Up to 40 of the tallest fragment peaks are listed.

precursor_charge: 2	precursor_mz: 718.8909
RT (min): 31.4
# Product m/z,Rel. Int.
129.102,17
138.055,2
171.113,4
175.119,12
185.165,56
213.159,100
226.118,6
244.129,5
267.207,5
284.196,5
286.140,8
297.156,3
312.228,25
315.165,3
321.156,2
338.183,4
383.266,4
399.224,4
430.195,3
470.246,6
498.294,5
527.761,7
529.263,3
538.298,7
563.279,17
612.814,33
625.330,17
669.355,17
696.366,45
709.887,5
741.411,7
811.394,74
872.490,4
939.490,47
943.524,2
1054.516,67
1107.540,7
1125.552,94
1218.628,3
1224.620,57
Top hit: VLVADKDASSLYR
Assignment confidence: 0.99
PTMs: none
Elemental formula: C63H105N17O21
Monoisotopic mass: 1435.7671 Da
Error: +0.1 ppm
Cleavages seen: 11 of 12
Source protein: 20beta-hydroxysteroid dehydrogenase (SMACR_07804, A0A8S8ZKZ8)
Organism: Sordaria macrospora
Observed mass: 1435.767 Da
Fragment ions:
y1	175.119
y2	338.183
y4	538.298
y5	625.330
y6	696.366
y7	811.394
y8	939.490
y8^2	470.246
y9	1054.516
y9^2	527.761
y10	1125.552
y10^2	563.279
y11	1224.620
y11^2	612.814
y12^2	669.355
b2	213.159
b3	312.228
b4	383.266
b5	498.294
b7	741.411
y2-NH3	321.156
y10-H2O	1107.540
a2	185.165
precursor-H2O^2	709.887
internal VA	171.113
internal DK	244.129
internal LVA	284.196
internal VAD	286.140
internal ADK	315.165
internal LVAD	399.224
internal ADKD	430.195

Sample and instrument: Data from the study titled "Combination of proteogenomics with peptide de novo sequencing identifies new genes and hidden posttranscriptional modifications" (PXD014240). The sample is from Sordaria macrospora. Recorded for this sample: strain: R19027 (wild type); genotype: wild type; genome: PRJNA391581; material: mycelium; time: 7 days; medium: BMM liquid medium; method: trypsin digestion, pH 8. The proteins were cleaved with trypsin.